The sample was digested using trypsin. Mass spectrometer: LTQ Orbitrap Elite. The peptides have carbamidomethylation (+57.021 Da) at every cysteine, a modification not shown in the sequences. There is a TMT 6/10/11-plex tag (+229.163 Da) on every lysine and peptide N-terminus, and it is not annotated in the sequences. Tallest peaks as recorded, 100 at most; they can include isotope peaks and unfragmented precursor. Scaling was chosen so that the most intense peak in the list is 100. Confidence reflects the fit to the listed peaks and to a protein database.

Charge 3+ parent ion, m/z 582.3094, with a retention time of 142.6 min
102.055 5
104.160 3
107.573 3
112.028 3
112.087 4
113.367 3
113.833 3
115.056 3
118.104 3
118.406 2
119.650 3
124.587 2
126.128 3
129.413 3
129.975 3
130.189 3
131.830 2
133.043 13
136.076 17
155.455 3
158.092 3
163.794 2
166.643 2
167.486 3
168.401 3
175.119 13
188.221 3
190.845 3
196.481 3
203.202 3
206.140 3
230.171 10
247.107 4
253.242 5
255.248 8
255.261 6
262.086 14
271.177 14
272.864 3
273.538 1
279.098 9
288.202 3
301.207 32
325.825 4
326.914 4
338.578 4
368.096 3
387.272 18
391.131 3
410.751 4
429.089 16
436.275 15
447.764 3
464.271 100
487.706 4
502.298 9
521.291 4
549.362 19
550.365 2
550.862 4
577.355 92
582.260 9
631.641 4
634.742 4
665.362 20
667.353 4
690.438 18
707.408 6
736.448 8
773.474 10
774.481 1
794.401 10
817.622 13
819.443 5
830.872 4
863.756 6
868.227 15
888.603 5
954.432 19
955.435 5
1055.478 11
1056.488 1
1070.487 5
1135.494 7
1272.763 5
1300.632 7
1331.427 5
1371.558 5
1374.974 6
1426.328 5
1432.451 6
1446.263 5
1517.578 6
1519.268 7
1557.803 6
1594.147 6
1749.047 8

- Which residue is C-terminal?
  R (arginine).

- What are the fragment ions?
  175.119 is y1 | 288.202 is y2 | 387.272 is y3 | 502.298 is y4 | 665.362 is y5 | 794.401 is y6 | 954.432 is y7 | 1055.478 is y8 | 301.207 is b1 | 464.271 is b2 | 577.355 is b3 | 690.438 is b4 | 158.092 is y1-NH3 | 271.177 is y2-NH3 | 773.474 is b5-H2O | 436.275 is a2 | 549.362 is a3 | 262.086 is int TC | 279.098 is int YD | 391.131 is int TCE | 102.055 is Imm-E | 112.087 is Imm-R-NH3 | 133.043 is Imm-C(cam) | 136.076 is Imm-Y | 230.171 is intact tag | 126.128 is reporter | 550.365 is a3 iso1 | 774.481 is b5-H2O iso1 | 955.435 is y7 iso1 | 1056.488 is y8 iso1

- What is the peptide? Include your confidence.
  * AYILTCEYDVLR 99%

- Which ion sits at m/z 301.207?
  The signal at m/z 301.207 corresponds to b1, namely the first residue (A), charge 1+.